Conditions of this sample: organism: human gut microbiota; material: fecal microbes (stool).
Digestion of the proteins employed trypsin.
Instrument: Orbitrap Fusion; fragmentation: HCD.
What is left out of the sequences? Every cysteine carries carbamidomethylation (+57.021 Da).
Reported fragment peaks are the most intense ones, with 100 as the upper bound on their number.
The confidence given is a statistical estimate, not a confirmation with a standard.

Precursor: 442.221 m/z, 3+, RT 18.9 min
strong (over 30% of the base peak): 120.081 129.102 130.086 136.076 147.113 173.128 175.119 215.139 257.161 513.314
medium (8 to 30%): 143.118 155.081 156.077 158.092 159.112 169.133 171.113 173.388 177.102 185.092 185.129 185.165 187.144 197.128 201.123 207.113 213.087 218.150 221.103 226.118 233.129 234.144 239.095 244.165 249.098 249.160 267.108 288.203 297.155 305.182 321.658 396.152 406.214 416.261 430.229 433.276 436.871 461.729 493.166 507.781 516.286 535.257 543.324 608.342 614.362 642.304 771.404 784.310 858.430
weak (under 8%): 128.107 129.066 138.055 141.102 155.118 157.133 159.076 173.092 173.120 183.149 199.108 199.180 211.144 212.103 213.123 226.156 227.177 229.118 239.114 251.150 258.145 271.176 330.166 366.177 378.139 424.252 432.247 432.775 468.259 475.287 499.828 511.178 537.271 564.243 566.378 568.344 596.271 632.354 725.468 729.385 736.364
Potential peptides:
- TVEHEDTPQIR [99%]
Modifications: none
Chemical formula: C55H89N17O21
Intensity explained: 23%
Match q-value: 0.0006
Order taken from the database: T1-V2
Fragment ions: y1 (175.119); y2 (288.203); y3 (416.261); y4 (513.314); y4++ (257.161); y5 (614.362); y6 (729.385); y7 (858.430); b2 (201.123); b3 (330.166); b5 (596.271); y1-NH3 (158.092); y2-NH3 (271.176); a2 (173.128); int(VEH) (366.177); int(EHE-H2O) (378.139); int(EHE) (396.152); int(EHED) (511.178)